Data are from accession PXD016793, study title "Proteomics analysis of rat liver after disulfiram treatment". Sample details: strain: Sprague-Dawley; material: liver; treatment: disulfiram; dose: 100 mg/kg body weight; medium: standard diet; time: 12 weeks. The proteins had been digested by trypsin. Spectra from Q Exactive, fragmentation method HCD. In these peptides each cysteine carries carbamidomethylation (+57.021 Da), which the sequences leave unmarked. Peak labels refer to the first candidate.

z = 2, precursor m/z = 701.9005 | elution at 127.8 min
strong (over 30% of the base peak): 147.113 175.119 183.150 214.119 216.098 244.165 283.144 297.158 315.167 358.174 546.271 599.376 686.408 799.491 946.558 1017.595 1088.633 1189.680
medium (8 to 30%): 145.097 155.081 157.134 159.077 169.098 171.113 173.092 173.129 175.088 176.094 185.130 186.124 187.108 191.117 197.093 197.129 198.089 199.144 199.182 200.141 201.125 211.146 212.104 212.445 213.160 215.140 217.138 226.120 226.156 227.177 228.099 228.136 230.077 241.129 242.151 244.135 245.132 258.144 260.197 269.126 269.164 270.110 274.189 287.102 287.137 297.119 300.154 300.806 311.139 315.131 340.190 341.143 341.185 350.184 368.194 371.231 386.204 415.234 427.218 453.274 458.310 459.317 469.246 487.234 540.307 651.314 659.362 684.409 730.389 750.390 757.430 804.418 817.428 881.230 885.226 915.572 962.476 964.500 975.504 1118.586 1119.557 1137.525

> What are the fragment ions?
y8 (946.558), y9 (1017.595), y5 (599.376), b2 (214.119), y6 (686.408), y7 (799.491), b3-H2O (297.158), y10 (1088.633), y1 (147.113), y11 (1189.680), b3 (315.167), int NTAA (358.174), y2 (260.197), b4-H2O (368.194), int NTA (287.137), b2-NH3 (197.093), int SPLE (427.218), a2 (186.124), y3-H2O (371.231), int PLEL (453.274), b8 (804.418), b4 (386.204), int NTA-H2O (269.126)

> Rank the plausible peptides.
VNTAAFLSPLELK
Confidence in the match: almost certain, 99%

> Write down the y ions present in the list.
y1, y2, y5, y6, y7, y8, y9, y10 and y11.

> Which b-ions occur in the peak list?
b2, b3, b4 and b8.

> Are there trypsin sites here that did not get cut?
No.

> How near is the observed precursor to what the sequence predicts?
From the calculated m/z, 701.9007, an error of -0.2 ppm follows.